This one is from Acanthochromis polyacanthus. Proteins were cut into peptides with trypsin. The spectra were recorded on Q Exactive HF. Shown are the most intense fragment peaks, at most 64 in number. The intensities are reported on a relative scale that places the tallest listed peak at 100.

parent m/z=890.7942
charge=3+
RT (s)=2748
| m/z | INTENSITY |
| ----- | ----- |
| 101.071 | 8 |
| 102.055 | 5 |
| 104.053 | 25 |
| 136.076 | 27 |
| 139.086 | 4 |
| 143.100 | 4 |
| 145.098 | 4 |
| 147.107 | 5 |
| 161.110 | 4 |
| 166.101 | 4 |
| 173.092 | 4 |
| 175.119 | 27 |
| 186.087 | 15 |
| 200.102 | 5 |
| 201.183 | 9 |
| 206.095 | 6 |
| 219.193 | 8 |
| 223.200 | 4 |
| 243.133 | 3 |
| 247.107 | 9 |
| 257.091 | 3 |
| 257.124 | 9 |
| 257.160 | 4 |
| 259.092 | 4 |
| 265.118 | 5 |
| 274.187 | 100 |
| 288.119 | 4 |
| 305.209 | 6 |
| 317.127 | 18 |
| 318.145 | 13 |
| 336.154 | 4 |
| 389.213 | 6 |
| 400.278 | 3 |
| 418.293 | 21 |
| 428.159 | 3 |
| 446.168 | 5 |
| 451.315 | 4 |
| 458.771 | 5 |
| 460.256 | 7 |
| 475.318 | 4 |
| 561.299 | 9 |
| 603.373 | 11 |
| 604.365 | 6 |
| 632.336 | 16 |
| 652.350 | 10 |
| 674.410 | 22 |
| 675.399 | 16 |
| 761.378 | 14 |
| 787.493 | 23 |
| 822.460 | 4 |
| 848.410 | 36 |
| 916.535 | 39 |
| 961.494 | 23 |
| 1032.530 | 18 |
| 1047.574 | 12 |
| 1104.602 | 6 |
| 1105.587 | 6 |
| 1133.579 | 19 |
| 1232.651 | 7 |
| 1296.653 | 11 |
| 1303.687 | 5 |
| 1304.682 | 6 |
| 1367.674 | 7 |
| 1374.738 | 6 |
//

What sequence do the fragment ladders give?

The precursor has m/z 890.7942 and charge 3+, which gives a neutral mass of 2669.361 Da.

y series read C-terminus first; origin at water plus a proton (19.018):
y1 175.119: +156.101 = R
y2 274.187: +99.068 = V
y3 389.213: +115.026 = D
y4 460.256: +71.043 = A
y5 561.299: +101.043 = T
y6 632.336: +71.037 = A
y7 761.378: +129.042 = E
y8 848.410: +87.032 = S
y9 961.494: +113.084 = L/I
y10 1032.530: +71.036 = A
y11 1133.579: +101.049 = T
y12 1296.653: +163.074 = Y
y13 1367.674: +71.021 = A
Remaining mass between the last y ion and MH+: 1302.69 = a stretch that the mass alone does not identify

b series, reading in from the N-terminus, initial value a proton (1.007):
b1 418.293: +417.286 = L/I with the terminal +304.21
b2 475.318: +57.025 = G
b3 603.373: +128.055 = Q
b4 674.410: +71.037 = A
b5 787.493: +113.083 = L/I
b6 916.535: +129.042 = E
b7 1047.574: +131.039 = M
b8 1104.602: +57.028 = G
b9 1232.651: +128.049 = Q
b10 1303.687: +71.036 = A
b11 1374.738: +71.051 = A

Result: (+304.21)-LGQAIEMGQAAYTAISEATADVR, 2669.364 Da (calculated). Note that the steps do not separate L from I.

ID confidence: confident
Fragment assignments:
mz,ion
175.119,y(1)
274.187,y(2)
389.213,y(3)
460.256,y(4)
561.299,y(5)
632.336,y(6)
761.378,y(7)
848.410,y(8)
961.494,y(9)
1032.530,y(10)
1133.579,y(11)
1296.653,y(12)
1367.674,y(13)
418.293,b(1)
475.318,b(2)
603.373,b(3)
674.410,b(4)
787.493,b(5)
916.535,b(6)
1047.574,b(7)
1104.602,b(8)
1232.651,b(9)
1303.687,b(10)
1374.738,b(11)
257.160,y(2)-NH3
145.098,internal-TA-CO
173.092,internal-TA
186.087,internal-GQ
200.102,internal-QA
243.133,internal-IE
247.107,internal-YT-H2O
257.124,internal-GQA
265.118,internal-YT
288.119,internal-SEA
317.127,internal-MGQ
318.145,internal-AYT-H2O
336.154,internal-AYT
446.168,internal-EMGQ
101.071,Imm-Q
102.055,Imm-E
104.053,Imm-M
136.076,Imm-Y
1304.682,b(10) isotope